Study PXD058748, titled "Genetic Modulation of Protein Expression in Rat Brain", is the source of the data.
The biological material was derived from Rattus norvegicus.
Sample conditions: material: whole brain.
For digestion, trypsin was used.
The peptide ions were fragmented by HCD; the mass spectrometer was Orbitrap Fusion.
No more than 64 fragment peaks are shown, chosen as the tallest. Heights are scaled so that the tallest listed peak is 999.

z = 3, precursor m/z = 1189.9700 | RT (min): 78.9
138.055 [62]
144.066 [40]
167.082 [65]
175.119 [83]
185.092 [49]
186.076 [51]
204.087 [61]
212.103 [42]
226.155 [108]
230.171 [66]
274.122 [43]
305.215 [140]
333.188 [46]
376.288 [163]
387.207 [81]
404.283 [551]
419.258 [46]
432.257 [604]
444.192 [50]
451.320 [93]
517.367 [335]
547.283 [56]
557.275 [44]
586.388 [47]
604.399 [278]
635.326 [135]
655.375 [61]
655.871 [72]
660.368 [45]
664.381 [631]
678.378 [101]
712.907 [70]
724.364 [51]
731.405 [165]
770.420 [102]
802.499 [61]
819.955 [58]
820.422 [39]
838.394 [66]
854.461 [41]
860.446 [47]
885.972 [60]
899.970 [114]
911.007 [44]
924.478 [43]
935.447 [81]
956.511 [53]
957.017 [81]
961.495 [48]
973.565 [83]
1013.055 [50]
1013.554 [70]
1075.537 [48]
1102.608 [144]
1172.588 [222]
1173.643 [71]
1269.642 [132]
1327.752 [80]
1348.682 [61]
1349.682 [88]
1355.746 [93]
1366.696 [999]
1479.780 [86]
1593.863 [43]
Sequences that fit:
* (+304.21)-VISPTGNEAM(+15.99)VPSVC(+57.02)LLIPPPNTEAIDVASR (confidence 90%)
Modified residues: a TMTpro tag on the N-terminus, oxidation on M10 and carbamidomethylation on C15; Theoretical neutral mass: 3566.8649 Da; Intensity explained: 67%; Cleavages seen: 20 of 30; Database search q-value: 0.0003; Source protein: Microtubule-actin cross-linking factor 1 (Macf1, D3ZHV2); Residues: 905-935; Measured neutral mass: 3566.888 Da
Annotation: 167.082: internal-SP-H2O, 175.119: y1, 185.092: internal-SP, 212.103: internal-PN, 274.122: internal-C(+57.02)L, 305.215: intact tag, 333.188: y3, 376.288: a1, 387.207: internal-C(+57.02)LL, 404.283: b1, 432.257: y4, 444.192: internal-PSVC(+57.02), 517.367: b2, 547.283: y5, 557.275: internal-PSVC(+57.02)L, 586.388: b3-H2O, 604.399: b3, 635.326: y12 2+, 660.368: y6, 731.405: y7, 802.499: b5, 860.446: y8, 961.495: y9, 973.565: b7, 1075.537: y10, 1102.608: b8, 1172.588: y11, 1173.643: b9, 1269.642: y12, 1348.682: y13-H2O, 1349.682: y13-NH3, 1355.746: b11-CH4SO, 1366.696: y13, 1479.780: y14